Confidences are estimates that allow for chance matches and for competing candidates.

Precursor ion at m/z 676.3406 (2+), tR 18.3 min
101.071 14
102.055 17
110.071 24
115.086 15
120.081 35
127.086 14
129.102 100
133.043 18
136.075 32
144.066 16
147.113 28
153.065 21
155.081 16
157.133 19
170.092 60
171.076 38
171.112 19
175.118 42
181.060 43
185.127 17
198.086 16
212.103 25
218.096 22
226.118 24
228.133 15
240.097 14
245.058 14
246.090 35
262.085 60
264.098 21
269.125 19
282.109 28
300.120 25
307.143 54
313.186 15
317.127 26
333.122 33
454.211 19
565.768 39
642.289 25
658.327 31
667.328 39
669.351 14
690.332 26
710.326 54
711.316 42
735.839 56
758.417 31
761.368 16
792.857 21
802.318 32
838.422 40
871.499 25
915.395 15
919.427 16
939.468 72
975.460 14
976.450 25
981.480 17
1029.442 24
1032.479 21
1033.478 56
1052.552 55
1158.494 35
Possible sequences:
- [Acetyl]-EQLTKC[Carbamidomethyl]EVFR | 0.98
PTMs: acetylation on the N-terminus and carbamidomethylation on C6
Precursor error: +4.8 ppm
Backbone bonds with an ion: 5 of 9
From protein: Alpha-lactalbumin (LALBA, P00711)
Location: 20-29
Taxon: Bos taurus
Measured neutral mass: 1350.667 Da
Ion assignments:
- 939.468: y7+
- 1052.552: y8+
- 710.326: y5+
- 175.118: y1+
- 838.422: y6+
- 667.328: parent-H2O++
- 120.081: immonium F
- 282.109: b2-H2O+
- 300.120: b2+
- 133.043: immonium C(cam)
- 102.055: immonium E
- 144.066: a1+
- 101.071: immonium Q

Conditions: The digesting enzyme was trypsin. The measurements were made on Orbitrap Exploris 480.